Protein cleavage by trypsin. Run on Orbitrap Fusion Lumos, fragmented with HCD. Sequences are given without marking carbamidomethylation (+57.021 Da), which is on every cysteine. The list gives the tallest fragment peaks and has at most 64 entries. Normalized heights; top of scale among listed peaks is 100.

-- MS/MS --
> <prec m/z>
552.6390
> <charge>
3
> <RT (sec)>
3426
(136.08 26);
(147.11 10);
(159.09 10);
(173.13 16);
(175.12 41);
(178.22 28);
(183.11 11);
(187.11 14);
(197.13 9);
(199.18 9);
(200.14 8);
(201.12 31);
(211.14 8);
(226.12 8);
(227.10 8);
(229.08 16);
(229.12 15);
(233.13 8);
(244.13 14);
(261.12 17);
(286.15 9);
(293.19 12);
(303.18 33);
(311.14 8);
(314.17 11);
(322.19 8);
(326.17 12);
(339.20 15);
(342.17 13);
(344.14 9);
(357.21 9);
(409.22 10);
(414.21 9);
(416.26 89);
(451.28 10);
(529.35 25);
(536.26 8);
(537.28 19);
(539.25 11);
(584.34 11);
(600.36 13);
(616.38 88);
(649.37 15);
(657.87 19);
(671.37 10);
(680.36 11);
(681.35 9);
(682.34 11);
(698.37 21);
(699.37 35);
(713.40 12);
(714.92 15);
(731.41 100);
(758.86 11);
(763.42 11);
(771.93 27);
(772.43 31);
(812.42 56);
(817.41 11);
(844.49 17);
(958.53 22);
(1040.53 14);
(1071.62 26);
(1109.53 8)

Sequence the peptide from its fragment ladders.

For the precursor at m/z 552.6390 in charge state 3+, the neutral mass is 1654.895 Da.

Stepping through the y ions from the C-terminus, beginning from water plus a proton (19.018):
y1 175.12: +156.10 = R
y2 303.18: +128.06 = Q
y3 416.26: +113.08 = L/I
y4 529.35: +113.09 = L/I
y5 616.38: +87.03 = S
y6 731.41: +115.03 = D
y7 844.49: +113.08 = L/I
y8 958.53: +114.04 = N
y9 1071.62: +113.09 = L/I
Remaining mass between the last y ion and MH+: 584.28 = an unread stretch

b ladder (N-terminus first), start = proton (1.007):
b2 229.08: +228.07 = a gap consistent with N + N
b3 342.17: +113.09 = L/I
b? 698.37: +356.20 = an unread stretch
b? 812.42: +114.05 = N
b? 1040.53: +228.11 = a gap consistent with D + L/I, or E + V, or M + P

Across the two ladders, b 342.17 to the complement of y 1071.62: 243.12 = a gap consistent with D + K, or G + W, or R + S

Partial sequence: {228.07}L{243.12}LNLDSLLQR. Leu and Ile weigh the same, so both are written L.

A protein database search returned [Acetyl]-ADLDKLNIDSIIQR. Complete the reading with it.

228.07 = [Acetyl]-AD (calculated 228.075)
243.12 = DK (calculated 243.122)
Total: 1654.889 Da calculated, 1654.895 Da from the precursor.

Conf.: very high, 99%
Assigned peaks: 175.12 y1, 303.18 y2, 416.26 y3, 529.35 y4, 616.38 y5, 731.41 y6, 844.49 y7, 958.53 y8, 1071.62 y9, 600.36 y10++, 657.87 y11++, 771.93 y13++, 229.08 b2, 342.17 b3, 698.37 b6, 812.42 b7, 1040.53 b9, 286.15 y2-NH3, 713.40 y6-H2O, 763.42 y13-NH3++, 680.36 b6-H2O, 681.35 b6-NH3, 314.17 a3, 173.13 internal SI-CO, 183.11 internal SI-H2O, 201.12 internal SI, 229.12 internal DL, 244.13 internal DK, 344.14 internal DLD, 357.21 internal LDK, 772.43 y13++ iso1